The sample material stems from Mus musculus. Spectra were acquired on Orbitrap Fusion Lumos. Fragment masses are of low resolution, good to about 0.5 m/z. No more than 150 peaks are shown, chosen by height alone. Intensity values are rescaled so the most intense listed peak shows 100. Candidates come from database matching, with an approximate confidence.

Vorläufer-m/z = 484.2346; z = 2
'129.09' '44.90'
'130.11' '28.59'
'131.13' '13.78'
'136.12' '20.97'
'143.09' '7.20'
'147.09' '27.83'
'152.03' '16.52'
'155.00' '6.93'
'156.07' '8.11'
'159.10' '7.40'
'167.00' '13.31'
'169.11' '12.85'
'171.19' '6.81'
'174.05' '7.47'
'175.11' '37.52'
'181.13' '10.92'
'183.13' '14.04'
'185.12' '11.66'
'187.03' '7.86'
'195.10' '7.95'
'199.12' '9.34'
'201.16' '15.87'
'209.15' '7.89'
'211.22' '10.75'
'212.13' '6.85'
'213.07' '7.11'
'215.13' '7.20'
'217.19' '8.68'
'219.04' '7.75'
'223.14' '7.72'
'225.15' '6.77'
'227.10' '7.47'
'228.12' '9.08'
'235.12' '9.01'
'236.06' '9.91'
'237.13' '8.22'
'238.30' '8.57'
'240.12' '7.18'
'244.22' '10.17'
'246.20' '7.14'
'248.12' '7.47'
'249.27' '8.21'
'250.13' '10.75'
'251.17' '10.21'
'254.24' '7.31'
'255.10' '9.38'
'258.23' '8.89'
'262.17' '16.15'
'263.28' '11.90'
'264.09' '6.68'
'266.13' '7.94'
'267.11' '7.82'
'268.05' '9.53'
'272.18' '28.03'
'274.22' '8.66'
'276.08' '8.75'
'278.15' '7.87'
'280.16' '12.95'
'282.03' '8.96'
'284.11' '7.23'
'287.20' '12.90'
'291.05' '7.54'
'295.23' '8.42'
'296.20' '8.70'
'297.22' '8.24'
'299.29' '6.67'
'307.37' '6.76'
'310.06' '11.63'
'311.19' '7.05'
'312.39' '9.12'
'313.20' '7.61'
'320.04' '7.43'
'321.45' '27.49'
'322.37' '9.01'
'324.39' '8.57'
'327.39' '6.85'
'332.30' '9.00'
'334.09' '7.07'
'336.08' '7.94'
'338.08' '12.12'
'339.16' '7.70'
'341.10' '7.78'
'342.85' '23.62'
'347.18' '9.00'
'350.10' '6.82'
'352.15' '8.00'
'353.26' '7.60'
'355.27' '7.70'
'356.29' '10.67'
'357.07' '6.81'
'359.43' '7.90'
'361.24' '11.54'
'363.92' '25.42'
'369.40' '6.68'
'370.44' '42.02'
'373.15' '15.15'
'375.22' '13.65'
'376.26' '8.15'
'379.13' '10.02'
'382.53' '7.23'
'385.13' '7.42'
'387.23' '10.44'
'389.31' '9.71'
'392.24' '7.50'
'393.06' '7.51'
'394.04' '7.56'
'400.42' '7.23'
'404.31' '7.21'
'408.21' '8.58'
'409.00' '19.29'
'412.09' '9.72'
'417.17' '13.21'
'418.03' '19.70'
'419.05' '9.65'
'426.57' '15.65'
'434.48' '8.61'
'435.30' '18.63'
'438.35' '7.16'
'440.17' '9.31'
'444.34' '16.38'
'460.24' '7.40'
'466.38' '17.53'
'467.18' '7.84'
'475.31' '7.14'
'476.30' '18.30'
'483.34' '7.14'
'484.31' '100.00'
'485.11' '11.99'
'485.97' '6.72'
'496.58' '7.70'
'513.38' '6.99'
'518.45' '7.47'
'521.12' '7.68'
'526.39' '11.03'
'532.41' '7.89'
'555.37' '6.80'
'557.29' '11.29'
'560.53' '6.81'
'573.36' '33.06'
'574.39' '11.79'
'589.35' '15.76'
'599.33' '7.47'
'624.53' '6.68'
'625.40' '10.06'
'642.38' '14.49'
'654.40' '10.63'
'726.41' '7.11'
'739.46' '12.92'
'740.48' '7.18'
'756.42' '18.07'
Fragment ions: 175.11 -> y1, 276.08 -> y2, 389.31 -> y3, 476.30 -> y4, 573.36 -> y5, 228.12 -> b2, 642.38 -> y6-H3PO4, 756.42 -> y7-H3PO4, 435.30 -> prec-H3PO4++, 574.39 -> y5 isotope
Proposed peptide: LNS(+79.97)PSLTR
Confidence: 0.99
PTMs: phosphorylation on S3
Elemental formula: C37H67N12O16P
Explained intensity: 10%
Bonds covered: 6 of 7
Order taken from the database: L1-N2